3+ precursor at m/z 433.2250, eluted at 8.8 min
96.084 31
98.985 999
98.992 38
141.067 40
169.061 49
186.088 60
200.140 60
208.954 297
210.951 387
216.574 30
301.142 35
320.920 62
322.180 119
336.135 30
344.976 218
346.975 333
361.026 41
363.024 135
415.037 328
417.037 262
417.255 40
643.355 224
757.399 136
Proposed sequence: ANNLQNPENKR
Match confidence: 90%
Close rivals: none
Elemental formula: C52H88N20O19 | Calculated mass: 1296.6535 Da | Mass error: -0.2 ppm | Neutral mass: 1296.653 Da
Fragment annotation:
* 169.061 = b(2)-NH3
* 186.088 = b(2)
* 322.180 = y(5)²⁺
* 417.255 = y(3)
* 643.355 = y(5)
* 757.399 = y(6)

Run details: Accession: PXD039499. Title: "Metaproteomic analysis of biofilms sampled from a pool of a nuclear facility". Conditions of this sample: organism: biofilm bacterial community (Sphingomonas, Caulobacter, Acidovorax); material: biofilm scraped from pool wall; setting: storage pool for radioactive materials in a nuclear facility. Digestion: trypsin. Spectrometer: Q Exactive HF.